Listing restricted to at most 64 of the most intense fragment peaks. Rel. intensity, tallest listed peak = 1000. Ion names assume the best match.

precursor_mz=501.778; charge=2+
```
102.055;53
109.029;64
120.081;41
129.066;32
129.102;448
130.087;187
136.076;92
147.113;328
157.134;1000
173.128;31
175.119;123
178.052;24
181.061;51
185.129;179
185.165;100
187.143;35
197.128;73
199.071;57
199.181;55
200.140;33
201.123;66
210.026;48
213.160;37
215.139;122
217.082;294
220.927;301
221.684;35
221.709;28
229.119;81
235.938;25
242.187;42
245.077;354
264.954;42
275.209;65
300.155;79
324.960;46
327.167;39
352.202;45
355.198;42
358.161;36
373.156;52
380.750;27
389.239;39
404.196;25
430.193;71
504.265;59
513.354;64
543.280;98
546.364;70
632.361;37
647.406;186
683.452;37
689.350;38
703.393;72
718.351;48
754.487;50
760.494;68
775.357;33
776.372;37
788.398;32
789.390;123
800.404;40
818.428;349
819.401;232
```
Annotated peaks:
102.06: immonium E
129.10: y1-H2O+
130.09: y1-NH3+
147.11: y1+
157.13: a2+
185.13: b2+
300.16: b3+
352.20: y6++
355.20: b7-H2O++
358.16: int(DLE)
389.24: y3+
430.19: int(DAKD)
504.27: y4+
632.36: y5+
703.39: y6+
800.40: y7-H2O+
818.43: y7+
Assignment: AIDAKDLEK 99%
Formula: C43H75N11O16
Calculated mass: 1001.5393 Da
Intensity explained: 46%
Bond coverage: 6 of 8
Observed mass: 1001.541 Da
Residues whose order the peaks leave open: A1-I2, L7-E8

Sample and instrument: Proteins were proteolysed with trypsin. Spectra were acquired on Orbitrap Fusion. These are deconvoluted peaks, so an ion of higher charge, the precursor included, can appear at its 1+ m/z.